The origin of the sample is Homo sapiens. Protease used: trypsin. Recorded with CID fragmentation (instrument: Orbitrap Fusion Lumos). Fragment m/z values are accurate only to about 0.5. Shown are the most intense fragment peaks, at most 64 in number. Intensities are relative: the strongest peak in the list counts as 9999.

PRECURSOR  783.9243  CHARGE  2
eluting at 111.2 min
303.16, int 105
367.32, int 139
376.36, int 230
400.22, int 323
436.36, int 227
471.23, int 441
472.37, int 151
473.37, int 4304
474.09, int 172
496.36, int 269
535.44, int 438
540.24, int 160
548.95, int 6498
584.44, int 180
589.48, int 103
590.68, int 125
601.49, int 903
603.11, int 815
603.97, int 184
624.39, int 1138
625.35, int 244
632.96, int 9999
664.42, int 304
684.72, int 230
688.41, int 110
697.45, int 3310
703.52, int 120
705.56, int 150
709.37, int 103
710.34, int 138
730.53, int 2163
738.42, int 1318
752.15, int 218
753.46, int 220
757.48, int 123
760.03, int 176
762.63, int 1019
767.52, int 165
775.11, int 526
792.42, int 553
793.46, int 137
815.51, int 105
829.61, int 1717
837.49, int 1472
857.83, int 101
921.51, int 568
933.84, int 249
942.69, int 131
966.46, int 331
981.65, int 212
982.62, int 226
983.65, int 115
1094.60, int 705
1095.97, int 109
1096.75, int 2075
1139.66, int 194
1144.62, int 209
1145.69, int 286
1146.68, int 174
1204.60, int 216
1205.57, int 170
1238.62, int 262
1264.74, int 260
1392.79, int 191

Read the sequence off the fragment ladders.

The neutral mass calculated from the precursor m/z 783.9243 and charge 2+ is 1565.834 Da.

y ladder from the C-terminus, baseline water + proton = 19.018:
y1 376.36: +357.34 = K(+229.16)
y2 473.37: +97.01 = P
y3 601.49: +128.12 = Q
y4 730.53: +129.04 = E
y5 829.61: +99.08 = V
y ion 1096.75: +267.14 = a gap, not read here
y ion 1264.74: +167.99 = a gap (could be A + P, in either order)
Beyond the last y ion, up to the whole peptide (MH+): 302.10 = a gap, not read here

b-ion series, N-terminus onward, starting at 1.007 (a proton):
b ion 400.22: +399.21 = a gap, not read here
b ion 471.23: +71.01 = A
b ion 625.35: +154.12 = a gap (could be G + P, in either order)
b ion 738.42: +113.07 = L/I
b ion 837.49: +99.07 = V
b ion 966.46: +128.97 = E
b ion 1094.60: +128.14 = Q
From the final b ion to the whole peptide (MH+ minus water): 454.23 = a gap (could be K(+229.16) + P, in either order)

The complement of y 1264.74 lies 97.11 from b 400.22: P

These singly charged ions give only part of the sequence: <302.10>PA<154.12>LVEQPK[TMT6plex]. L stands for leucine or isoleucine, which have the same mass.

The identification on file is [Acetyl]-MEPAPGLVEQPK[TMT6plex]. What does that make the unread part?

[Acetyl]-ME weighs 302.094, for the gap of 302.10.
PG weighs 154.074, for the gap of 154.12.
The peptide's calculated mass is 1565.833 Da.

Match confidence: very high, 99%
Peak identities:
mz,ion
376.36,y1 +K[TMT6plex]
473.37,y2 +P
601.49,y3 +Q
730.53,y4 +E
829.61,y5 +V
1096.75,y8 +PGL
548.95,y8++
1264.74,y10 +PA
632.96,y10++
697.45,y11++ +E
400.22,b3 +[Acetyl]-MEP
471.23,b4 +A
625.35,b6 +PG
738.42,b7 +L
837.49,b8 +V
966.46,b9 +E
1094.60,b10 +Q
981.65,y7-H2O
982.62,y7-NH3
775.11,parent-H2O++
472.37,b4 M+1
983.65,y7-NH3 M+1